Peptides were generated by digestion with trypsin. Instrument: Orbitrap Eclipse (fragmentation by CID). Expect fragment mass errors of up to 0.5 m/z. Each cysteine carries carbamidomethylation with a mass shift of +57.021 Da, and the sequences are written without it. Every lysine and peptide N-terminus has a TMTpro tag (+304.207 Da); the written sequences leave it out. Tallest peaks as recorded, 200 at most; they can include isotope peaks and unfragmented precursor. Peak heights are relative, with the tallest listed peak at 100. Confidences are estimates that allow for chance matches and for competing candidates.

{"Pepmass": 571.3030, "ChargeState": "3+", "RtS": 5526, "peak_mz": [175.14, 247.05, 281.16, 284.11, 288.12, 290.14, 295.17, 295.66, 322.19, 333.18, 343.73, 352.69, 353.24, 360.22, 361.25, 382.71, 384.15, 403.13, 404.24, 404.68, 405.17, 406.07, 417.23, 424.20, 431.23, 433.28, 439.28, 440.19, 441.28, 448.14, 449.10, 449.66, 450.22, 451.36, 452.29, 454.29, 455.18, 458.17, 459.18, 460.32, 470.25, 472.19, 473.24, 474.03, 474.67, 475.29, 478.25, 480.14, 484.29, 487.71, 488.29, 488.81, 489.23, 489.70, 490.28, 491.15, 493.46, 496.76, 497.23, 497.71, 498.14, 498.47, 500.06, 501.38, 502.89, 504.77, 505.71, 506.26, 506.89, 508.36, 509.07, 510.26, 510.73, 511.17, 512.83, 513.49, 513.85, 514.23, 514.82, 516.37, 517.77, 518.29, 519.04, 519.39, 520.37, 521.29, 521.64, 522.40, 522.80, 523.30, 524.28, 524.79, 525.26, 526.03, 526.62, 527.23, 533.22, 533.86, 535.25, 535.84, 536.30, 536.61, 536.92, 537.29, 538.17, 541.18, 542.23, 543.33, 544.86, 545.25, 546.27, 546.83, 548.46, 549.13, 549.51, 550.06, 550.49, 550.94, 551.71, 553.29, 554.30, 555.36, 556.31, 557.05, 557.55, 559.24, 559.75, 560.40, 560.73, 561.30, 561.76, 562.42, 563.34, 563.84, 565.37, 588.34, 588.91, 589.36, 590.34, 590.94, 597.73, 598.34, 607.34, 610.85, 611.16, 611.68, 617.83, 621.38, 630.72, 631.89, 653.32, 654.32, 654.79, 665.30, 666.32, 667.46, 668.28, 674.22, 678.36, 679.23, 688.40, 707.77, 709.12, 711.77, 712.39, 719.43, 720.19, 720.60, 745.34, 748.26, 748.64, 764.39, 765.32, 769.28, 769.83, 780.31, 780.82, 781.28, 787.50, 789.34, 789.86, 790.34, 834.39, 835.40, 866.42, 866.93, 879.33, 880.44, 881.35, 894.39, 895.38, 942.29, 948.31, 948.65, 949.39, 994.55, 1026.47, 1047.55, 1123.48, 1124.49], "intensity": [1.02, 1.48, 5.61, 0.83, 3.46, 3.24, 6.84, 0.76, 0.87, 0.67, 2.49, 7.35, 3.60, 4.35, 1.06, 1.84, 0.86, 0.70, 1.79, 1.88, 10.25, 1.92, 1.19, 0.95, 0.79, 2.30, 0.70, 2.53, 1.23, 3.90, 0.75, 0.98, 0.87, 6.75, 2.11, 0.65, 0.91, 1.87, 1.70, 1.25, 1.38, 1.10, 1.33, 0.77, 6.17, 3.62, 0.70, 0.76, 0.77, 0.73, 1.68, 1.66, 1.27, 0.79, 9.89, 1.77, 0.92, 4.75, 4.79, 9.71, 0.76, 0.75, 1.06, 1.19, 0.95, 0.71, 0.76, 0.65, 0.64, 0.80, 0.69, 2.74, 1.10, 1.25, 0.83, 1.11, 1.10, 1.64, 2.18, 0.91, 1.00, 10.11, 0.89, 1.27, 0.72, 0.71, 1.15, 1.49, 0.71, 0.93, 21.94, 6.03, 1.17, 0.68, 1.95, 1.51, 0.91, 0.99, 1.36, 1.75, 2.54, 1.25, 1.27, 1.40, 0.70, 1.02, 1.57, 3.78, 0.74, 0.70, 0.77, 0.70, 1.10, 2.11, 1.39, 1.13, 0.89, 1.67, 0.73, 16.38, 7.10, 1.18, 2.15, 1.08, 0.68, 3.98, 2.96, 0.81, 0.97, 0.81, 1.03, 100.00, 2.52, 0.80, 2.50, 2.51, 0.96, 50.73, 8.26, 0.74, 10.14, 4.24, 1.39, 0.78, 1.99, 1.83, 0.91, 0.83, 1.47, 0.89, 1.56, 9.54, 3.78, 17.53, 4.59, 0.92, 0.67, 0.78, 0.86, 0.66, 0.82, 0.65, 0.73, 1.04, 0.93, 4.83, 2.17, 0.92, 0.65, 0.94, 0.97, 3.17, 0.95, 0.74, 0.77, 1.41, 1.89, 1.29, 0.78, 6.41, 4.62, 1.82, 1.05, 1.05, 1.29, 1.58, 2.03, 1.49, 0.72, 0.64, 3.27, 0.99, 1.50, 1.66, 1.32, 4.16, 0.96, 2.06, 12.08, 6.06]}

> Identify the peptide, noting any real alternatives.
QGVPFDVFLDDR
Certainty: confident

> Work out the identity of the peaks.
562.42: y9 2+ | 589.36: b3 | 524.28: b7 2+ | 665.30: y5 | 553.29: y9-H2O 2+ | 1123.48: y9 | 405.17: y3 | 597.73: b8 2+ | 518.29: y4 | 490.28: b2 | 654.32: b9 2+ | 590.34: b3 M+1 | 1124.49: y9 M+1 | 666.32: y5 M+1 | 290.14: y2 | 764.39: y6 | 440.19: y7 2+ | 433.28: b1 | 1047.55: b7 | 879.33: y7 | 406.07: y3 M+1 | 491.15: b2 M+1 | 765.32: y6 M+1

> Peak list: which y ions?
y2, y3, y4, y5, y6, y7 and y9.

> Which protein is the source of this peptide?
Putative lipoprotein (KY5_3817c, A0A291QBK1), residues 212 to 223.

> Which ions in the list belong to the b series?
b1, b2, b3, b7, b8 and b9.